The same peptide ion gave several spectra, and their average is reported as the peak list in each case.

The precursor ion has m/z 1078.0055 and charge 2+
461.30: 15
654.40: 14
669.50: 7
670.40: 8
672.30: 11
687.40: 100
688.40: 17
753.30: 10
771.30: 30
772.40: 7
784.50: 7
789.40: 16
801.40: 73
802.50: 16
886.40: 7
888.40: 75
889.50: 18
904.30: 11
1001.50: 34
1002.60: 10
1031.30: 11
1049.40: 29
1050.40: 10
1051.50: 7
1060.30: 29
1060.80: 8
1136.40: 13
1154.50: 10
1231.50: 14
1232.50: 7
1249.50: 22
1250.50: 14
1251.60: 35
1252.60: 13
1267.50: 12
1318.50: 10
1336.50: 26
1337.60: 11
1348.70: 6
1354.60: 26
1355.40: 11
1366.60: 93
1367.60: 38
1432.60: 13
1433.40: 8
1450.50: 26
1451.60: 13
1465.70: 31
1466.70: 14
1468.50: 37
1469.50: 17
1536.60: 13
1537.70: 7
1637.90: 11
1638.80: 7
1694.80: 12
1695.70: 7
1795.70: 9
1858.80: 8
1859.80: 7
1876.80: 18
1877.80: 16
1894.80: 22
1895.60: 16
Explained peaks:
* 687.40 = y6
* 1366.60 = y12
* 888.40 = y8
* 801.40 = y7
* 1367.60 = y12 iso1
* 1468.50 = b14
* 1251.60 = y11
* 1001.50 = y9
* 1465.70 = y13
* 771.30 = b8-H2O
* 1049.40 = b10-H2O
* 1354.60 = b13
* 1336.50 = b13-H2O
* 1894.80 = b18
* 1249.50 = b12-H2O
* 889.50 = y8 iso1
* 1876.80 = b18-H2O
* 688.40 = y6 iso1
* 1469.50 = b14 iso1
* 802.50 = y7 iso1
* 789.40 = b8
* 461.30 = y4
* 1466.70 = y13 iso1
* 1250.50 = b12-H2O iso1
* 1536.60 = y14
* 1136.40 = b11-H2O
* 1252.60 = y11 iso1
* 1694.80 = b16
* 1267.50 = b12
* 1355.40 = b13 iso1
* 904.30 = b9
* 672.30 = b7-H2O
* 1637.90 = y15
* 1337.60 = b13-H2O iso1
* 1154.50 = b11
* 1050.40 = b10-H2O iso1
* 1002.60 = y9 iso1
* 1795.70 = b17
* 670.40 = y6-NH3
* 784.50 = y7-NH3
* 886.40 = b9-H2O
* 1638.80 = y15 iso1
* 772.40 = b8-H2O iso1
* 1695.70 = b16 iso1
* 1348.70 = y12-H2O
Rank 1: EATSETAVDYSLSNPETVNK
Confidence: 99%
Other possibilities: none
Molecular formula: C90H143N23O38
Monoisotopic mass: 2153.9964 Da
Intensity explained: 82%

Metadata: Sample from Schizosaccharomyces pombe. Tandem mass spectra were obtained by CID. Expect fragment mass errors of up to 0.5 m/z.